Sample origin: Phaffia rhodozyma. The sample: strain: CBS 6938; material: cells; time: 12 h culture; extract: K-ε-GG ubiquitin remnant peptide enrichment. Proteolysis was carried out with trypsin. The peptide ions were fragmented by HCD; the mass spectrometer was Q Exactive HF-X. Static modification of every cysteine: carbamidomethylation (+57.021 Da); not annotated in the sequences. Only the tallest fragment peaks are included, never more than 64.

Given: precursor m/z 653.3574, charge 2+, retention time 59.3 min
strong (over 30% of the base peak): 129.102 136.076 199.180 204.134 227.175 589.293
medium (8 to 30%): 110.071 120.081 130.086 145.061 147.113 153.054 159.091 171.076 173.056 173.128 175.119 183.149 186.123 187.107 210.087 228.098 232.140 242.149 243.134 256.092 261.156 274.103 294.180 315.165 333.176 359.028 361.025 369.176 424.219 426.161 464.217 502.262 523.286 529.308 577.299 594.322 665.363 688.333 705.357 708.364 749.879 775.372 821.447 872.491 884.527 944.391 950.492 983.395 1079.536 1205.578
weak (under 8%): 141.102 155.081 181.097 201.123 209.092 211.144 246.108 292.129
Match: LIEEGVAAVYNK, probability 99%
Modified residues: none
Elemental formula: C59H96N14O19
Monoisotopic mass: 1304.6976 Da
Error: +2.0 ppm
Intensity explained: 38%
From protein: Metallopeptidase (A0A0F7SSB4)
Position in protein: 65-76
Ions assigned: 129.102: y1-18 | 130.086: y1-17 | 136.076: imm Y | 147.113: y1 | 199.180: a2 | 227.175: b2 | 242.149: internal-VAA | 261.156: y2 | 424.219: y3 | 523.286: y4 | 577.299: y5-17 | 594.322: y5 | 665.363: y6 | 821.447: y8 | 950.492: y9 | 1079.536: y10